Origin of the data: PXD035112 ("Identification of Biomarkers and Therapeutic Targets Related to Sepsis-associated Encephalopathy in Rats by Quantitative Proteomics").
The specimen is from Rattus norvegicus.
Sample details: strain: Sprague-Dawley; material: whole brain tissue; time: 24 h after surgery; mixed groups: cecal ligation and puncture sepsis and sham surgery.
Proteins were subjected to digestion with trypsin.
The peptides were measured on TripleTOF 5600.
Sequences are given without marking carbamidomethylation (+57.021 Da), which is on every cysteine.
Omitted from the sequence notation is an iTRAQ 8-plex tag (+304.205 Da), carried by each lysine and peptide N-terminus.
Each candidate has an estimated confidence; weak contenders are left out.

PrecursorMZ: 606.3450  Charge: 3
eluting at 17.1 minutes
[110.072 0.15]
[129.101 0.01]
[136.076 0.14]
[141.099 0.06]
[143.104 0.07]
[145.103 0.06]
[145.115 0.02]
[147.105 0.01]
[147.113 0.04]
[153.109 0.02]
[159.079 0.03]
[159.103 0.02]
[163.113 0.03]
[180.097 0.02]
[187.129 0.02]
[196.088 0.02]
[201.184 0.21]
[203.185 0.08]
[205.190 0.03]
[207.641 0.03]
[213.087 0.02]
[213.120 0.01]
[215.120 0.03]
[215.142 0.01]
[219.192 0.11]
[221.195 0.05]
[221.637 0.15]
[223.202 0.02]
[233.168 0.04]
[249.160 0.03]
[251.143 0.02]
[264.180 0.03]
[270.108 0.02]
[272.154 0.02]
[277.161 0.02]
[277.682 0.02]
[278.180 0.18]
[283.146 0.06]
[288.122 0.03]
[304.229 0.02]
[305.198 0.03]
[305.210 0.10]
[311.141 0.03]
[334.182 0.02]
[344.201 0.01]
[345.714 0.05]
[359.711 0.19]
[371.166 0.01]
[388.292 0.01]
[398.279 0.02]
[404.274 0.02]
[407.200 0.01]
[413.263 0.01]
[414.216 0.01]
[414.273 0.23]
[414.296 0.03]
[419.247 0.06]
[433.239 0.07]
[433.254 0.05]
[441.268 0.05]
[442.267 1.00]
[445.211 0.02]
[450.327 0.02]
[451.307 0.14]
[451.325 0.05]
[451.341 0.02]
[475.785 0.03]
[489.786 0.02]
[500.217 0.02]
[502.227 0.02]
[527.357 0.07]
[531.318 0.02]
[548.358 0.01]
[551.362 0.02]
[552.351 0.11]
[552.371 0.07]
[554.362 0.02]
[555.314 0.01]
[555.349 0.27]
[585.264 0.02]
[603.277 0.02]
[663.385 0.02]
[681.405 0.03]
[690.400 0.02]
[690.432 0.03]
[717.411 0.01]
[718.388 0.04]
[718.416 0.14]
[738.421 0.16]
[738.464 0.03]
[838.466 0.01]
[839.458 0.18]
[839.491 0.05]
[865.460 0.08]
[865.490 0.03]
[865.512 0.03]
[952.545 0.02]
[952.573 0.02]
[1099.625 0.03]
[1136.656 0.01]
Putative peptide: HIYFITGETK
Match confidence: 99%
Other contenders: -
Chemical formula: C71[13C]14H133N19[15N]2O22; Calculated mass: 1816.0344 Da; Measured neutral mass: 1816.013 Da
Assignments:
  451.325 y1
  552.371 y2
  681.405 y3
  738.421 y4
  839.491 y5
  952.573 y6
  1099.625 y7
  442.267 b1
  221.637 b1^2
  555.349 b2
  278.180 b2^2
  718.416 b3
  359.711 b3^2
  865.490 b4
  433.254 b4^2
  489.786 b5^2
  1136.656 b7
  663.385 y3-H2O
  531.318 b6-H2O^2
  414.273 a1
  527.357 a2
  690.432 a3
  110.072 imm(H)
  136.076 imm(Y)
  305.210 cleaved tag